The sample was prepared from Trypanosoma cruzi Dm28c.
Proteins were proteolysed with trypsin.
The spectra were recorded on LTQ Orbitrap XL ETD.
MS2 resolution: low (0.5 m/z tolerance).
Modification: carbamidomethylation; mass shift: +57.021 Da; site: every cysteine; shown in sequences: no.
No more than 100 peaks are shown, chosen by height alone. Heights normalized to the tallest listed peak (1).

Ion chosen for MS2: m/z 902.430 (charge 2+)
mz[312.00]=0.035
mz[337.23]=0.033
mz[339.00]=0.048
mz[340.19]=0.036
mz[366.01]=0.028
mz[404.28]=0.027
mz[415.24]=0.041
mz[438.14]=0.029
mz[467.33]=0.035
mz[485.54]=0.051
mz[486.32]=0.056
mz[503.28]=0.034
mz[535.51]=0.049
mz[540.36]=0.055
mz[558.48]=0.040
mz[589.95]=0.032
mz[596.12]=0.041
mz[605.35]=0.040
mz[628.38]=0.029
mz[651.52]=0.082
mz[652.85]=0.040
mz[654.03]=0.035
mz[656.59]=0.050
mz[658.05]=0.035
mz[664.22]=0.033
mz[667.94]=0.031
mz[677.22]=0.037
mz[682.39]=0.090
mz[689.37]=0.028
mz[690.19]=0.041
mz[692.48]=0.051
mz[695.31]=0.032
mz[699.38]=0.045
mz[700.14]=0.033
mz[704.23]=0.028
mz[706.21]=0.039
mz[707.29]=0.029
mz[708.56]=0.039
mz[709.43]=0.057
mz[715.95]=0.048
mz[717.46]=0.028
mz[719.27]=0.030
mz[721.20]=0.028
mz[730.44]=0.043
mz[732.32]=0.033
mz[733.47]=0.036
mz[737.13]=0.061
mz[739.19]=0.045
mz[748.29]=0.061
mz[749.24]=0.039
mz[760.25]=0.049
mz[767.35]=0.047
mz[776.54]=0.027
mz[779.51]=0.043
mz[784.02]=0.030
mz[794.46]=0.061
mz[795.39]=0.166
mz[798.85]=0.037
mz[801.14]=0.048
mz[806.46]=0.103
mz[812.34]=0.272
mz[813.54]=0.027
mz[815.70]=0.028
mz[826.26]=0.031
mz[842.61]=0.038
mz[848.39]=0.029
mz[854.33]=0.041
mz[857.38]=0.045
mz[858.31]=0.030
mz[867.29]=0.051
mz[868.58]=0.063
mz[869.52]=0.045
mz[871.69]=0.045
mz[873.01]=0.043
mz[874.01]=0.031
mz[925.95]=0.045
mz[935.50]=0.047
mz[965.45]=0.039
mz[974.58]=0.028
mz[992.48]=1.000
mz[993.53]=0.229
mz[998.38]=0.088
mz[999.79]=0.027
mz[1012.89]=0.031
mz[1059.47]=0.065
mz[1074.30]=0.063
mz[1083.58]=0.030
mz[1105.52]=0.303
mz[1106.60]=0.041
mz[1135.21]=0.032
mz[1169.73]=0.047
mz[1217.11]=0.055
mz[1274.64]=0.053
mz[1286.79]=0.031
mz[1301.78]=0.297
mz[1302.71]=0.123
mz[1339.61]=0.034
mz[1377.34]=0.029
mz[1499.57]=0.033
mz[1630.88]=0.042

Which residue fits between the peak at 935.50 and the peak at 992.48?
Peak-to-peak difference 56.98; matches glycine (G), residue mass 57.02.

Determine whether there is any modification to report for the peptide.
No, none.

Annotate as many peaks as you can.
605.35 y_5, 692.48 y_6, 806.46 y_7, 935.50 y_8, 992.48 y_9, 1105.52 y_10, 1301.78 y_12, 651.52 y_12(2+), 503.28 b_5, 812.34 b_8, 998.38 b_10, 682.39 b_7-17, 794.46 b_8-18, 795.39 b_8-17, 1499.57 b_15-17, 993.53 y_9 M+1, 1106.60 y_10 M+1, 1302.71 y_12 M+1

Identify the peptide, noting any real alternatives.
DESGNPVIGENSSVMLR
Certainty: high